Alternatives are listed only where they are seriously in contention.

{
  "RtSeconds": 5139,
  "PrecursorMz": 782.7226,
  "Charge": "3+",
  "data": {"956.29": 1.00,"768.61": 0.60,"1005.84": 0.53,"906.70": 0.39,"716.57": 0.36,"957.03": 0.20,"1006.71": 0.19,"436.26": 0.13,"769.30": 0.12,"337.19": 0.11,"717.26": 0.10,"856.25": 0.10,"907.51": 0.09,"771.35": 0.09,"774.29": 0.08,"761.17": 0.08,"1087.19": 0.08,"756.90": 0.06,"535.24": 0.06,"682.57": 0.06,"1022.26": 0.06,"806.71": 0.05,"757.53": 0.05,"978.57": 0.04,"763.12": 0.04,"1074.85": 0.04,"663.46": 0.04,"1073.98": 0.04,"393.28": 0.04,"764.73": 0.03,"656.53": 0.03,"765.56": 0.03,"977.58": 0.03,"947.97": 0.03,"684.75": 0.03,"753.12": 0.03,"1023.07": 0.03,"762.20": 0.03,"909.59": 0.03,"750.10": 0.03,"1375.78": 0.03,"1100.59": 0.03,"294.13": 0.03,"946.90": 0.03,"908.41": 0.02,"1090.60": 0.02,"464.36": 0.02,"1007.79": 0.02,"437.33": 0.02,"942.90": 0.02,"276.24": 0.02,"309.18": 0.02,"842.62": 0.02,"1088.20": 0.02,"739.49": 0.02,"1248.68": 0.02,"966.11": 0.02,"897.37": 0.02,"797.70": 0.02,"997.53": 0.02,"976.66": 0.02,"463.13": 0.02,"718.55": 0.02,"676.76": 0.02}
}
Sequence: [+43.0058]-GVHVVTVNEYLASRDAEQMGK
Reliability: fair
Competing matches: none close
Precursor neutral mass: 2345.146 Da
Explained peaks: y17(2+) at 956.29, y18(2+) at 1005.84, y16(2+) at 906.70, y19(3+) at 716.57, b4 at 436.26, b3 at 337.19, b7-18 at 717.26, y15(2+) at 856.25, y7-17 at 761.17, b5 at 535.24, b9 at 978.57, y19(2+) at 1073.98, y7-17+i at 762.20, b20(2+) at 1100.59, b4+i at 437.33, a3 at 309.18, b15(2+) at 842.62

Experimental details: Source organism: Bacillus subtilis subsp. subtilis str. 168. Conditions of this sample: strain: 168 trp+; material: cells; extract: Lys-C digest; method: LTQ Orbitrap Elite, CID. Fragmentation was carried out by CID. Fragments were measured at unit resolution, so match them within 0.5 m/z.